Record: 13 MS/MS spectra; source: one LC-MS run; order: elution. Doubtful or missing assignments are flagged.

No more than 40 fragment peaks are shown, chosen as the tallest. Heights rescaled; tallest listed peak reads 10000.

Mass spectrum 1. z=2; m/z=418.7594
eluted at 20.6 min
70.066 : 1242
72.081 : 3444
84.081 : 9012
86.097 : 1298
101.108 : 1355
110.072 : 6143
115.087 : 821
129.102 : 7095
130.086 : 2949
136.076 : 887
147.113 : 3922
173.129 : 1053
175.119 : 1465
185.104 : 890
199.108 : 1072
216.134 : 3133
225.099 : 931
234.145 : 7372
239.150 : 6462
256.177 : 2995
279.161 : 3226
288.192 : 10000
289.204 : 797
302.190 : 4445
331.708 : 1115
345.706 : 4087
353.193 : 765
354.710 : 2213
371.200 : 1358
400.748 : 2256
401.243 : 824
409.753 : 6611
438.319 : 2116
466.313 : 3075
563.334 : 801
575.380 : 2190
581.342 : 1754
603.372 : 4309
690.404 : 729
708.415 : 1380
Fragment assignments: 84.081 K-NH3 immonium, 234.145 y2, 129.102 y1-H2O, 409.753 parent-H2O++, 239.150 b2-NH3, 110.072 H immonium, 302.190 b5++, 603.372 b5, 345.706 b6++, 147.113 y1, 72.081 V immonium, 216.134 y2-H2O, 466.313 b4, 256.177 b2, 130.086 y1-NH3, 575.380 a5, 438.319 a4, 581.342 y5, 371.200 y3, 101.108 K immonium, 86.097 L/I immonium, 70.066 P immonium, 225.099 internal HS, 563.334 y5-H2O, 353.193 y3-H2O, 690.404 b6
Putative peptide: VRPLHSK
Match confidence: fairly confident
Measured neutral mass: 835.504 Da

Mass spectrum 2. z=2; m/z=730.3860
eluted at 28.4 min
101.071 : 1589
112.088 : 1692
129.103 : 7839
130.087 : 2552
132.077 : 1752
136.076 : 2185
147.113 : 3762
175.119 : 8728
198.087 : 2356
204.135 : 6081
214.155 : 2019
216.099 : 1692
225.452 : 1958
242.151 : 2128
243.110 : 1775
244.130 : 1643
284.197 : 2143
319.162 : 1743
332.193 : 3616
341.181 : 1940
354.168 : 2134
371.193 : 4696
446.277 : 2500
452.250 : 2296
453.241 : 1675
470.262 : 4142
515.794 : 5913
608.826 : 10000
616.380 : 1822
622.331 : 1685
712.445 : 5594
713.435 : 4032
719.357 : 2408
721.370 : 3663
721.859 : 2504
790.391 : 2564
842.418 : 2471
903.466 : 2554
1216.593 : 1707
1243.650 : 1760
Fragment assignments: 129.103 y1-H2O, 204.135 y2, 371.193 internal LAGE, 147.113 y1, 721.370 parent-NH3++, 790.391 y8, 130.087 y1-NH3, 719.357 y7, 198.087 b2-H2O, 452.250 y9++, 242.151 internal LAG, 341.181 internal PDK, 1243.650 y12, 319.162 y3, 216.099 b2, 622.331 y12++, 101.071 a1
Putative peptide: QSPDKLAGETLDGK as its M+1 isotope
Match confidence: fairly confident
Measured neutral mass: 1458.757 Da (M+1 peak)

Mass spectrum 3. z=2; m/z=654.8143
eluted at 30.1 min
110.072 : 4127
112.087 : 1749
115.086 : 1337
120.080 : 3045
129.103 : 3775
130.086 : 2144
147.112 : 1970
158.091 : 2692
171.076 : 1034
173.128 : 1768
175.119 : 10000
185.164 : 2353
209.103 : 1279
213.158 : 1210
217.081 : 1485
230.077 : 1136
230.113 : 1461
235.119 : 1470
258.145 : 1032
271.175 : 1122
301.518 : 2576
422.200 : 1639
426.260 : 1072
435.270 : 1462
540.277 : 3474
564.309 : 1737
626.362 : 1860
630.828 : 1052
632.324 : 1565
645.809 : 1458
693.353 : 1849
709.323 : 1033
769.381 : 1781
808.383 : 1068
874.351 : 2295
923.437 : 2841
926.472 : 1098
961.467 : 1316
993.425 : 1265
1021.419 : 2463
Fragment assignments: 175.119 y1, 540.277 y8++, 120.080 F immonium, 923.437 y7, 158.091 y1-NH3, 1021.419 b8, 874.351 b7, 693.353 y5, 112.087 R-NH3 immonium, 564.309 y4, 435.270 y3, 645.809 parent-H2O++, 993.425 a8, 230.077 b2, 271.175 y2-NH3
Putative peptide: [Carbamidomethyl]-GDRTEEEFLR
Match confidence: leaning
Also possible: GD[Carbamidomethyl]RTEEEFLR (doubtful)
Measured neutral mass: 1307.614 Da

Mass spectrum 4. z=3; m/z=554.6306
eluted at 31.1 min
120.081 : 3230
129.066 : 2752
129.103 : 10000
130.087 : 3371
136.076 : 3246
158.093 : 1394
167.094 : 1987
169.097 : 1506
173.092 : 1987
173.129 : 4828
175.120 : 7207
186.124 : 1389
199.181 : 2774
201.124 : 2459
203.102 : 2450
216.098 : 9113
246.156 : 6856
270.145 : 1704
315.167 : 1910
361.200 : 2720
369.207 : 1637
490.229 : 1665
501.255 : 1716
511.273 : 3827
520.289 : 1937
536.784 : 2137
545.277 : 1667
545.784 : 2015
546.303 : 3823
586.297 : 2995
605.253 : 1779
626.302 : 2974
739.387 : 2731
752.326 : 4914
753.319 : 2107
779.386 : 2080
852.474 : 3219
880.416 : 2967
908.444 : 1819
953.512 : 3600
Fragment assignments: 216.098 b2, 175.120 y1, 511.273 y4, 953.512 y8, 852.474 y7, 626.302 y5, 739.387 y6, 536.784 y9-H2O++, 545.784 y9++, 315.167 b3, 158.093 y1-NH3
Putative peptide: TNVVGTHTLIDAAH[Carbamidomethyl]R
Match confidence: leaning
Measured neutral mass: 1660.870 Da

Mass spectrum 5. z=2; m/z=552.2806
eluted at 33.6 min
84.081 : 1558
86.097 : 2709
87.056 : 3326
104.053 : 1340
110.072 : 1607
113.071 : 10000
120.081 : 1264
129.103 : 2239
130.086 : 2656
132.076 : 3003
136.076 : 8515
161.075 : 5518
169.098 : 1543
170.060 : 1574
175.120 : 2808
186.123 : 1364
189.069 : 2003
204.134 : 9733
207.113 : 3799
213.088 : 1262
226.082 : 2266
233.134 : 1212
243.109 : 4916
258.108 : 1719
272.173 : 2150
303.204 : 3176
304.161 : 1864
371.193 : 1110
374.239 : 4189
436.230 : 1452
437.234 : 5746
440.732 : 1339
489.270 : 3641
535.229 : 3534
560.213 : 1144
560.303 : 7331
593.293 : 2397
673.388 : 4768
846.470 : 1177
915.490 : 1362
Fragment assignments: no assignments
Putative peptide: no confident match
Measured neutral mass: 1102.547 Da

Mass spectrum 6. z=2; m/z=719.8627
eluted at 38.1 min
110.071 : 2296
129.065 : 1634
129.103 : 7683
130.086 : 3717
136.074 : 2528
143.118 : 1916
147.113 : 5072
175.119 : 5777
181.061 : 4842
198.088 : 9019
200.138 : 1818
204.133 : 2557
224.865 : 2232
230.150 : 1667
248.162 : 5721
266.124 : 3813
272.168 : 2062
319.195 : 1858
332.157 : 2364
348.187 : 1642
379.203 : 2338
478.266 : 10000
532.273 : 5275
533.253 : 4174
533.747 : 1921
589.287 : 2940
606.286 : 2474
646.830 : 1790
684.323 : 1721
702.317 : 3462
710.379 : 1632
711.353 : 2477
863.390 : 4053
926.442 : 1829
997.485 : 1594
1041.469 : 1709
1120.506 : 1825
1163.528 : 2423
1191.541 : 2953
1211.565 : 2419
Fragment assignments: 248.162 y2, 147.113 y1, 863.390 b9, 130.086 y1-NH3, 1191.541 b13, 711.353 parent-NH3++, 606.286 y12++, 1211.565 y12, 319.195 y3, 926.442 y9, 1120.506 b12, 200.138 a3, 646.830 y13-H2O++, 684.323 y14++, 1041.469 y10, 230.150 y2-H2O, 129.065 b2
Putative peptide: AGVGLDNVDVSAATK with a sodium ion in place of a proton (+21.982 Da); the site is not settled
Match confidence: fairly confident
Measured neutral mass: 1437.711 Da

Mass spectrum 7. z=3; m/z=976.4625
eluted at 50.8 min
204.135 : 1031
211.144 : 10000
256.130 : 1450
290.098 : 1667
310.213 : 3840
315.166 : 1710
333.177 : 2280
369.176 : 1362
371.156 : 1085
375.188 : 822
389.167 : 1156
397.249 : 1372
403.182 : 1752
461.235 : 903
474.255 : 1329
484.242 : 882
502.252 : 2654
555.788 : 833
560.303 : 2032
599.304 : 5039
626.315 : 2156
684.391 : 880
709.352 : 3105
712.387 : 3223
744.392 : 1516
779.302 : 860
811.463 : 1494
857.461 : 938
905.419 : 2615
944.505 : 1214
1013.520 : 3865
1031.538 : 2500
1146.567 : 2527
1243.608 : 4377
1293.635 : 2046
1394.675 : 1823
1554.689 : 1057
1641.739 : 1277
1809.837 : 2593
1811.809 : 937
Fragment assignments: 333.177 y3, 1394.675 b13, 315.166 y3-H2O
Putative peptide: VQKQGYAWSSATSGLESYPGEPRDAN[Deamidated]K
Match confidence: tentative
Also possible: EGFAQAAPDAAHRLHAADGADRTHQEGK (doubtful); VQ[Deamidated]KQGYAWSSATSGLESYPGEPRDANK (doubtful)
Measured neutral mass: 2926.366 Da

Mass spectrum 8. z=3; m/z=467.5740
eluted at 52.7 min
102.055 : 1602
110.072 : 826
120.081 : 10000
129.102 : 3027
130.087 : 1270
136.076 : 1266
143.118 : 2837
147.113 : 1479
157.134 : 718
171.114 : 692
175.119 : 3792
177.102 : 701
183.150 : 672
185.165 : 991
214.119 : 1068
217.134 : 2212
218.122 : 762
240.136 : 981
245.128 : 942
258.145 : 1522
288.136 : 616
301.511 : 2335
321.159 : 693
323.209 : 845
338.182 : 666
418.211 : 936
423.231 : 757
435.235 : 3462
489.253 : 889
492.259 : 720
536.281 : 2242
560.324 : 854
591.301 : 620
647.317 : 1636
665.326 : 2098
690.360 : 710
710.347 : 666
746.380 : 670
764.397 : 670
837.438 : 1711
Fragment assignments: 120.081 F immonium, 175.119 y1, 435.235 y3, 536.281 y4, 665.326 y5, 647.317 y5-H2O, 102.055 E immonium, 136.076 Y immonium, 214.119 b2, 418.211 y3-NH3, 218.122 y3++, 321.159 y2-NH3, 746.380 y6-H2O, 764.397 y6, 338.182 y2
Putative peptide: VNAFGFVETPYR as its M+1 isotope
Match confidence: confident
Measured neutral mass: 1399.700 Da (M+1 peak)

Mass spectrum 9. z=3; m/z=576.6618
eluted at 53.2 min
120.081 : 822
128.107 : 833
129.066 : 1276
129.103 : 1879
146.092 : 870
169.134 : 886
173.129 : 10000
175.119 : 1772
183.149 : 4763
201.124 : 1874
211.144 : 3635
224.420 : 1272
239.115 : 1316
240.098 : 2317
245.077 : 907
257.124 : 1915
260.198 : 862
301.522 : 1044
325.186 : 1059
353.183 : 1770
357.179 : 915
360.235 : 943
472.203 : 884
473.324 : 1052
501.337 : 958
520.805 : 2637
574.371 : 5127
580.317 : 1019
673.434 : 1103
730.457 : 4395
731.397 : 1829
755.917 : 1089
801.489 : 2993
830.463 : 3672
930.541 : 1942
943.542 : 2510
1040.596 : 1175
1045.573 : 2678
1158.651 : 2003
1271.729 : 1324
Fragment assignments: 173.129 a2, 574.371 y4, 730.457 y6, 801.489 y7, 1045.573 y9, 1158.651 y10, 930.541 y8, 257.124 internal QQ, 201.124 b2, 175.119 y1, 1271.729 y11, 129.066 internal AG, 673.434 y5, 755.917 y13-NH3++, 473.324 y3, 360.235 y2, 357.179 internal EAGV, 245.077 internal DE
Putative peptide: TVQQILDEAGVTLK[Carbamidomethyl]R
Match confidence: fairly confident
Measured neutral mass: 1726.964 Da

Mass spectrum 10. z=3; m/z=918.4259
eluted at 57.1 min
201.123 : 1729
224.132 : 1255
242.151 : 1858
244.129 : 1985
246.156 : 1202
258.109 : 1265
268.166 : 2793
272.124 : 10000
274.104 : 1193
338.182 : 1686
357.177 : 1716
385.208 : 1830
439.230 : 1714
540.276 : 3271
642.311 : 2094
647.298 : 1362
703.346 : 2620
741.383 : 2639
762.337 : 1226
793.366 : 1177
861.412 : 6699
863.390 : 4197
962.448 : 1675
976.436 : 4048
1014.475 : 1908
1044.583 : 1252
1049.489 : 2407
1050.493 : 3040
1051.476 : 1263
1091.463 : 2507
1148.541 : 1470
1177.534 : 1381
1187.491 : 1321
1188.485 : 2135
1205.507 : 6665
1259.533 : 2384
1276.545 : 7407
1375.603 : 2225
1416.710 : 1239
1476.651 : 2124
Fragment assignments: 272.124 b3, 1276.545 y11, 861.412 y7, 1205.507 y10, 976.436 y8, 540.276 y4, 741.383 b7, 703.346 y5, 1091.463 y9, 1375.603 y12, 1188.485 y10-NH3, 1476.651 y13, 642.311 b6, 244.129 a3, 1014.475 b10, 242.151 internal IQ, 385.208 b4, 201.123 internal VT, 357.177 internal QEV, 439.230 y3, 338.182 y2, 1177.534 b11, 1187.491 y10-H2O, 258.109 internal QE, 274.104 internal SAD
Putative peptide: DGVIQEVSADYVTVANDDGTYTTYR as its M+1 isotope
Match confidence: confident
Measured neutral mass: 2752.256 Da (M+1 peak)

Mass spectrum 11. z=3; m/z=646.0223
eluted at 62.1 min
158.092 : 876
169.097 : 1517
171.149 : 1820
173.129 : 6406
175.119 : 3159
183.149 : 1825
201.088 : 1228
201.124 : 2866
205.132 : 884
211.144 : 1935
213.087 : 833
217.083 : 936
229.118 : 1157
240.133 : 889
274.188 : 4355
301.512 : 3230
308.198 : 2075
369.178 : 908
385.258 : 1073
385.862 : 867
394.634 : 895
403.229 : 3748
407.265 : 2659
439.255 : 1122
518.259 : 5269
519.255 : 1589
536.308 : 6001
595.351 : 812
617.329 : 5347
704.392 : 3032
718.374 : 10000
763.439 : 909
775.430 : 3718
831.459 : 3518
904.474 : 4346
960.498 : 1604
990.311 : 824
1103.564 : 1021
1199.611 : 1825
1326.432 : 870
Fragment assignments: 718.374 y6, 173.129 a2, 536.308 internal PPLVE, 617.329 y5, 518.259 y4, 274.188 y2, 403.229 y3, 831.459 y7, 175.119 y1, 201.124 b2, 407.265 internal PPLV, 308.198 internal LPP, 211.144 internal LP, 183.149 internal LP-CO, 1199.611 y11, 960.498 y8, 169.097 internal PA, 201.088 internal AE, 229.118 internal VE, 439.255 internal PLVE, 369.178 internal EPAA, 240.133 internal PAA, 158.092 y1-NH3
Putative peptide: SLPPLVEPAAELTVDEVR as its M+1 isotope
Match confidence: confident
Measured neutral mass: 1935.045 Da (M+1 peak)

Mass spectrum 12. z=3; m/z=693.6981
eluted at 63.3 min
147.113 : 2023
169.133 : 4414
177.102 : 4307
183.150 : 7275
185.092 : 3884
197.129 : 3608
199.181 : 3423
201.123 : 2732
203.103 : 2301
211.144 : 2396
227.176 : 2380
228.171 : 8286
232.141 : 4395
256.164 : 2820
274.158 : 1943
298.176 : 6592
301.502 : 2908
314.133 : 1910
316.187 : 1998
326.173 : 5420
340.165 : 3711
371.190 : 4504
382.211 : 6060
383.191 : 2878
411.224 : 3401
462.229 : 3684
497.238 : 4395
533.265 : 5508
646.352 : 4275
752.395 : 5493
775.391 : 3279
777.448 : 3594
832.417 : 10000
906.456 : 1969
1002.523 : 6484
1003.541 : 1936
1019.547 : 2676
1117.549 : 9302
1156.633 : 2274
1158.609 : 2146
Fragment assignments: 832.417 y8, 1117.549 y11, 228.171 a2, 183.150 internal PL-CO, 1002.523 y10, 382.211 internal PLGN, 533.265 y5, 752.395 b7, 326.173 internal DPL, 371.190 b3, 232.141 y2, 646.352 y6, 462.229 y4, 775.391 y7, 383.191 internal DPLG, 256.164 b2, 211.144 internal PL
Putative peptide: [Carbamidomethyl]-VVDPLGNPIDGLGEIATEGR
Match confidence: leaning
Measured neutral mass: 2078.072 Da

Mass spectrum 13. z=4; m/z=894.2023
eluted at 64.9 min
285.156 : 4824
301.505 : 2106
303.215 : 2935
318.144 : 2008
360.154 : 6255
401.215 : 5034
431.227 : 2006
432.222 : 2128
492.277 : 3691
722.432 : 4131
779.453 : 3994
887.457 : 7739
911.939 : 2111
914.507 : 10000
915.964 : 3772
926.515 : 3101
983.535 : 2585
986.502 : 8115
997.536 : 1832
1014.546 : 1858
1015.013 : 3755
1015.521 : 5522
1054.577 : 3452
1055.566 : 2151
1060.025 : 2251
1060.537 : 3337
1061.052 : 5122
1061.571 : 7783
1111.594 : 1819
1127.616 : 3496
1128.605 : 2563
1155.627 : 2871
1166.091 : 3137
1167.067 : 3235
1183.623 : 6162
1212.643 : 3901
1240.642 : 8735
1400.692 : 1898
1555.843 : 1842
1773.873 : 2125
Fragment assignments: 1183.623 b13, 1015.521 y18++, 722.432 b8, 1054.577 b12, 926.515 b10, 1155.627 a13
Putative peptide: AAGRPVIGFGAGEPDFPTPDYIVEAAVEAC[Carbamidomethyl]RNPK as its M+2 isotope
Match confidence: tentative
Measured neutral mass: 3572.780 Da (M+2 peak)

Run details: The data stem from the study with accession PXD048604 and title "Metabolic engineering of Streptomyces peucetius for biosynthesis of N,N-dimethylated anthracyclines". The sample derives from Streptomyces peucetius subsp. caesius. The industrial Streptomyces peucetius strain G001 was engineered with aclarubicin and rhodomycin pathway genes and a dnrS deletion to produce N,N-dimethylated anthracyclines. Label-free quantitative proteomics of the engineered strain MAG304, grown in E1 medium and harvested after 2, 3 or 4 days, was used to check whether the P450 DoxA is abundant enough. The peptides result from digestion with trypsin. Acquisition details: instrument Q Exactive HF, fragmentation HCD.